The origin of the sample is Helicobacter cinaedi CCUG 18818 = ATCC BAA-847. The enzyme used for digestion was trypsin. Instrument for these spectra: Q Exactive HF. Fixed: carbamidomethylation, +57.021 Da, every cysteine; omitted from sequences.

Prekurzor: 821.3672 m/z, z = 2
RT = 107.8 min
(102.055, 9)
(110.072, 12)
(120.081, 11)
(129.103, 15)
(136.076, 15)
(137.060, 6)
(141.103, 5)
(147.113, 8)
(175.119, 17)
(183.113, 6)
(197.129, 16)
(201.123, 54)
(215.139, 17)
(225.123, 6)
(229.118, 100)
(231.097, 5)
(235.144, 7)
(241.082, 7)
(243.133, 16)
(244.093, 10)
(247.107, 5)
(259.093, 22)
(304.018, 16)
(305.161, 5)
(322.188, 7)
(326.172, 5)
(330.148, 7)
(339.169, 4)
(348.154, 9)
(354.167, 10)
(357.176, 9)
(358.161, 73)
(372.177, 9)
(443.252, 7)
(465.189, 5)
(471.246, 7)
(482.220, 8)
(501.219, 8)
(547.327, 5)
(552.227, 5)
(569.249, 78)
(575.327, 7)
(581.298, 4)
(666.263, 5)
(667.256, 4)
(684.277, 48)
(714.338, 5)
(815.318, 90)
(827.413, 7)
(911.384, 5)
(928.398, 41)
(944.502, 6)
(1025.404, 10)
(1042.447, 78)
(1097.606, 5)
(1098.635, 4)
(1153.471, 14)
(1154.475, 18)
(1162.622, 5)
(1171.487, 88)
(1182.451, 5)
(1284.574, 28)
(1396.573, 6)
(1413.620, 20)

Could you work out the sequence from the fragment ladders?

Given a precursor m/z of 821.3672 and a charge of 2+, the neutral mass equals 1640.720 Da.

y ladder, starting at 19.018 for water plus a proton, read from the C-terminus:
y1 175.119: +156.101 = R
y2 322.188: +147.069 = F
y3 482.220: +160.032 = C(+57.02)
y4 569.249: +87.029 = S
y5 684.277: +115.028 = D
y6 815.318: +131.041 = M
y7 928.398: +113.080 = L/I
y8 1042.447: +114.049 = N
y9 1171.487: +129.040 = E
y10 1284.574: +113.087 = L/I
y11 1413.620: +129.046 = E
From: last y ion; to: whole peptide (MH+); difference: 228.11 = a gap consistent with D + L/I, or E + V, or M + P

b series (read from the N-terminus; start 1.007, a proton):
b2 229.118: +228.111 = a gap consistent with D + L/I, or E + V, or M + P
b3 358.161: +129.043 = E
b4 471.246: +113.085 = L/I
b6 714.338: +243.092 = a gap consistent with D + Q, or E + N, or G + W
b7 827.413: +113.075 = L/I

From these steps alone: [228.111]ELENLMDSCFR. L = Leu or Ile.

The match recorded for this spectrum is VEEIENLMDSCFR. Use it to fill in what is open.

- VE: calculated 228.111, observed 228.111
Peptide mass: 1640.717 Da (calculated).

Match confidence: almost certain
Marked peaks:
- 102.055: imm. E
- 120.081: imm. F
- 175.119: y1
- 201.123: a2
- 215.139: int EI-28
- 225.123: int EI-18
- 229.118: b2
- 231.097: int EE-28
- 241.082: int EE-18
- 243.133: int EI
- 244.093: int EN
- 259.093: int EE
- 305.161: y2-17
- 322.188: y2
- 339.169: int IEN-18
- 354.167: int EEI-18
- 357.176: int IEN
- 358.161: b3
- 372.177: int EEI
- 443.252: a4
- 465.189: y3-17
- 471.246: b4
- 482.220: y3
- 501.219: int EEIE
- 552.227: y4-17
- 569.249: y4
- 666.263: y5-18
- 667.256: y5-17
- 684.277: y5
- 714.338: b6
- 815.318: y6
- 827.413: b7
- 911.384: y7-17
- 928.398: y7
- 1042.447: y8
- 1153.471: y9-18
- 1154.475: y9-18 M+1
- 1171.487: y9
- 1284.574: y10
- 1396.573: y11-17
- 1413.620: y11